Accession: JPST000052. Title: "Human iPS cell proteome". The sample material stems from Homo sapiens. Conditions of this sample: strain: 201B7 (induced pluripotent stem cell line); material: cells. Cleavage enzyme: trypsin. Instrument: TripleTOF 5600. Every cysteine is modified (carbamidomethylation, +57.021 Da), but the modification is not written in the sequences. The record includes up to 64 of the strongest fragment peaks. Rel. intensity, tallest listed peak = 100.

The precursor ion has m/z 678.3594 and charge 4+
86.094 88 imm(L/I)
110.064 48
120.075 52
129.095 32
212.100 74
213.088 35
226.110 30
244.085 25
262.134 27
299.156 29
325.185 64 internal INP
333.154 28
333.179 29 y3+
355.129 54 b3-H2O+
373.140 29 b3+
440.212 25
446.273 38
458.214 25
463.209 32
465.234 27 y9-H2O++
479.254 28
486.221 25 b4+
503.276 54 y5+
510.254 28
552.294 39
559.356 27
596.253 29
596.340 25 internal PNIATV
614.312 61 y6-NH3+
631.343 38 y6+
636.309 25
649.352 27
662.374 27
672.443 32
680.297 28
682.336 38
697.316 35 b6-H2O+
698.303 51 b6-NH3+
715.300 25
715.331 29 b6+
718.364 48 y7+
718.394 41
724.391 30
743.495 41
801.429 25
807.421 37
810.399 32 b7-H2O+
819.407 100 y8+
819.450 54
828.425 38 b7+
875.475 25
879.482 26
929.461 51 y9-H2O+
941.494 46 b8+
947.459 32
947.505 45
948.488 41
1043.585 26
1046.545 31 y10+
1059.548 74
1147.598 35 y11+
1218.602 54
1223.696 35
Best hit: EENIQTLLINPNIATVQTSQGLADK
ID confidence: 99%
Molecular formula: C116H196N32O42 | Calculated monoisotopic mass: 2709.4185 Da | Error: -3.7 ppm | Bonds covered: 12 of 24 | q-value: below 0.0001 | Protein: Multifunctional protein CAD (CAD, P27708) | Location: 425-449 | Organism: Homo sapiens | Neutral mass: 2709.408 Da